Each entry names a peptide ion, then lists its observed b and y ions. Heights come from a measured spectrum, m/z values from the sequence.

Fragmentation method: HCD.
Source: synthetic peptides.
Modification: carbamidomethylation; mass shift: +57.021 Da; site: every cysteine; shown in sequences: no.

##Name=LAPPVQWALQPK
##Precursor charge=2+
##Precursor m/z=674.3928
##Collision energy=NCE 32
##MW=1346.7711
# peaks
582.332 : 100 [y10++], 244.166 : 17 [y2], 1066.604 : 8 [y9], 533.806 : 6 [y9++]
792.440 : 5 [b7], 1163.657 : 4 [y10], 742.425 : 3 [y6], 870.483 : 3 [y7]
185.128 : 2 [b2], 969.552 : 2 [y8], 147.113 : 1 [y1], 556.345 : 1 [y5]
$$$$

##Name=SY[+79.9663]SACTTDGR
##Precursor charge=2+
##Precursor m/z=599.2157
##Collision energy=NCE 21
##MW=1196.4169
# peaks
867.362 : 100 [y8], 331.069 : 98 [b2], 549.263 : 54 [y5], 709.293 : 54 [y6]
489.138 : 32 [b4], 448.215 : 31 [y4], 418.101 : 30 [b3], 780.331 : 30 [y7]
232.140 : 23 [y2], 649.169 : 20 [b5], 347.167 : 15 [y3], 966.291 : 15 [b8]
555.700 : 7 [y9++]
$$$$

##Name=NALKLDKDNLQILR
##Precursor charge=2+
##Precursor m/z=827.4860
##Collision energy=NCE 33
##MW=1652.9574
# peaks
1227.706 : 100 [y10], 1114.621 : 84 [y9], 299.171 : 69 [b3], 186.087 : 66 [b2]
999.595 : 56 [y8], 678.404 : 44 [y11++], 756.473 : 44 [y6], 1355.801 : 44 [y11]
175.119 : 31 [y1], 734.946 : 31 [y12++], 871.500 : 28 [y7], 540.350 : 25 [b5]
655.377 : 12 [b6], 770.464 : 12 [y13++], 288.203 : 9 [y2], 529.346 : 9 [y4]
401.287 : 6 [y3], 427.266 : 6 [b4], 614.356 : 6 [y10++], 898.499 : 6 [b8]
1468.885 : 6 [y12], 642.430 : 3 [y5]
$$$$

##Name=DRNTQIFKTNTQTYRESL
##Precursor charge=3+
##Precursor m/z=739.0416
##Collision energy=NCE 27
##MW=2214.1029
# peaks
875.437 : 100 [b7], 728.369 : 86 [b6], 1212.585 : 71 [y10], 615.284 : 57 [b5]
768.389 : 57 [y6], 997.495 : 57 [y8], 1111.538 : 57 [y9], 552.793 : 43 [b9++]
896.447 : 43 [y7], 1003.532 : 43 [b8], 609.815 : 29 [b10++], 667.341 : 29 [y5]
724.368 : 29 [b12++], 670.844 : 14 [y11++], 744.378 : 14 [y12++], 1340.680 : 14 [y11]
$$$$

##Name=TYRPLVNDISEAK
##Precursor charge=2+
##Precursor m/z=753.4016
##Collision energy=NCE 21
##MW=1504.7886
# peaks
218.150 : 100 [y2], 959.495 : 89 [b8], 547.309 : 88 [y5], 1288.653 : 88 [b11]
1359.690 : 47 [b12], 421.219 : 45 [b3], 1085.584 : 41 [y10], 147.113 : 34 [y1]
680.349 : 32 [b12++], 434.225 : 26 [y4], 1072.579 : 24 [b9], 644.830 : 20 [b11++]
730.425 : 17 [b6], 536.793 : 16 [b9++], 1159.611 : 14 [b10], 347.193 : 12 [y3]
480.251 : 9 [b8++], 580.309 : 9 [b10++], 776.378 : 9 [y7], 621.346 : 8 [y11++]
844.468 : 8 [b7]
$$$$

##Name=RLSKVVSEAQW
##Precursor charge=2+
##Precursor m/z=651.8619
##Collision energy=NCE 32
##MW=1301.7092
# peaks
970.568 : 100 [b9], 899.531 : 76 [b8], 549.817 : 66 [b10++], 683.456 : 63 [b6]
1098.627 : 59 [b10], 485.788 : 36 [b9++], 584.388 : 34 [b5], 205.097 : 33 [y1]
333.156 : 25 [y2], 485.319 : 17 [b4], 770.488 : 16 [b7], 450.269 : 12 [b8++]
357.224 : 7 [b3], 404.193 : 7 [y3], 270.192 : 5 [b2], 385.748 : 3 [b7++]
342.232 : 2 [b6++], 473.753 : 2 [y8++], 719.336 : 2 [y6]
$$$$

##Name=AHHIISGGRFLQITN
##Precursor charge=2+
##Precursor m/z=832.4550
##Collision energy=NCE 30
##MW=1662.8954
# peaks
1205.664 : 100 [y11], 346.162 : 96 [b3], 728.407 : 67 [y13++], 209.103 : 59 [b2]
1318.748 : 59 [y12], 1092.580 : 49 [y10], 459.246 : 47 [b4], 659.362 : 45 [b6]
1455.807 : 24 [y13], 715.904 : 22 [b13++], 659.878 : 20 [y12++], 1005.548 : 18 [y9]
133.061 : 16 [y1], 572.330 : 16 [b5], 1189.659 : 14 [b11], 766.428 : 12 [b14++]
234.108 : 10 [y2], 796.936 : 8 [y14++]
$$$$